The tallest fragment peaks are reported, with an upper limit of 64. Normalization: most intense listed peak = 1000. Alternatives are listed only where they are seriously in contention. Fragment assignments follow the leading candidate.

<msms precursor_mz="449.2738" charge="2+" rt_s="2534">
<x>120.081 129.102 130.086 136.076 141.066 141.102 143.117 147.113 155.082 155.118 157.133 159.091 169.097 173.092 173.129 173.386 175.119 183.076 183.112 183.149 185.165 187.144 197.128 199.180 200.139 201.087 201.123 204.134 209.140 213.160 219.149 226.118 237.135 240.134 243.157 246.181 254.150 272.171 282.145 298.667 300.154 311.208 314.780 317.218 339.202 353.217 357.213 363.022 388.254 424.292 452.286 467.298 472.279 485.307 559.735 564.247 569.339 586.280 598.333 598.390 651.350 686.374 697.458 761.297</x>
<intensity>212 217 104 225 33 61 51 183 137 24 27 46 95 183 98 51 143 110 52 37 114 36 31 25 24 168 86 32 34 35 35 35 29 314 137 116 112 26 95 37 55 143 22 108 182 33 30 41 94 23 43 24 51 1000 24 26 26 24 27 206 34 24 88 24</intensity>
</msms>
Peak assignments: 147.113 y1 +K | 246.181 y2 +V | 317.218 y3 +A | 388.254 y4 +A | 485.307 y5 +P | 243.157 y5(2+) | 598.390 y6 +L | 697.458 y7 +V | 201.087 b2 +EA | 300.154 b3 +V | 129.102 y1-H2O | 130.086 y1-NH3 | 183.076 b2-H2O | 282.145 b3-H2O | 173.092 a2 | 141.102 int PA-CO | 169.097 int PA | 185.165 int VL-CO | 213.160 int VL | 240.134 int PAA | 339.202 int PAAV | 353.217 int LPAA
Sequence: EAVLPAAVK, probability 0.99
Modified residues: none | Formula: C41H72N10O12 | Theoretical neutral mass: 896.5331 Da | Matched intensity: 62% | Backbone bonds with an ion: 7 of 8 | Measured neutral mass: 896.533 Da | Stretches of unproven order: E1-A2

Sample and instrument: Enzyme: trypsin. Setup: Orbitrap Fusion, HCD.